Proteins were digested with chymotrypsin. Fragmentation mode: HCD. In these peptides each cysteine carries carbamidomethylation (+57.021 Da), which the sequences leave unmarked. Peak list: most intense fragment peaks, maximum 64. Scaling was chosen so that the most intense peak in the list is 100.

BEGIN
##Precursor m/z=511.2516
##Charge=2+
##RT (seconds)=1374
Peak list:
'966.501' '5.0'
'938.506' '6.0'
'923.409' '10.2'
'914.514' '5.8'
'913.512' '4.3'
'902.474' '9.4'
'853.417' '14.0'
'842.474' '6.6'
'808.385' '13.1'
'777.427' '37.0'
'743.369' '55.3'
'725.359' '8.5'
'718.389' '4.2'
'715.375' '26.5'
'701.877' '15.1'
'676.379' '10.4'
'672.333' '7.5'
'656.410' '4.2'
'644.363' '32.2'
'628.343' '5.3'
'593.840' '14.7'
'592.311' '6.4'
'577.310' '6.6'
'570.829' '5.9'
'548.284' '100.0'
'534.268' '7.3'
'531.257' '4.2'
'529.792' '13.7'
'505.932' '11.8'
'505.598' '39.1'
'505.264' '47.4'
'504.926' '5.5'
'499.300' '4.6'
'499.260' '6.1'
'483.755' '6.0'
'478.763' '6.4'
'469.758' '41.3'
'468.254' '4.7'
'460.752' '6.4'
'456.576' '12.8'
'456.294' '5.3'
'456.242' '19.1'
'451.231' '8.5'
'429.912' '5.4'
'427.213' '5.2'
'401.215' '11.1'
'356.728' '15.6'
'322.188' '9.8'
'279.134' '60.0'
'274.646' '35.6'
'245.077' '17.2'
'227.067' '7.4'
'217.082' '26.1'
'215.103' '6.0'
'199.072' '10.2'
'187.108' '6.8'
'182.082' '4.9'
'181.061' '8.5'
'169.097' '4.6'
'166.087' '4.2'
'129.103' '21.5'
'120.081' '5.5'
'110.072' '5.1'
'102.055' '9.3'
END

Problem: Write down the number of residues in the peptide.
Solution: The peptide is 9 residues long.

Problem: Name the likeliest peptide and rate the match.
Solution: {"DETVRAAPY": "very high, 99%"}

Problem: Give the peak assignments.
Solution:
182.082 y1+
279.134 y2+
577.310 y5+
676.379 y6+
777.427 y7+
245.077 b2+
672.333 b6+
743.369 b7+
227.067 b2-H2O+
725.359 b7-H2O+
217.082 a2+
715.375 a7+
102.055 immonium E

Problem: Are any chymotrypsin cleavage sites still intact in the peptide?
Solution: None were missed.

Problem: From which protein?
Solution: Phosphatidylcholine-sterol acyltransferase (LCAT, P04180), residues 160 to 168.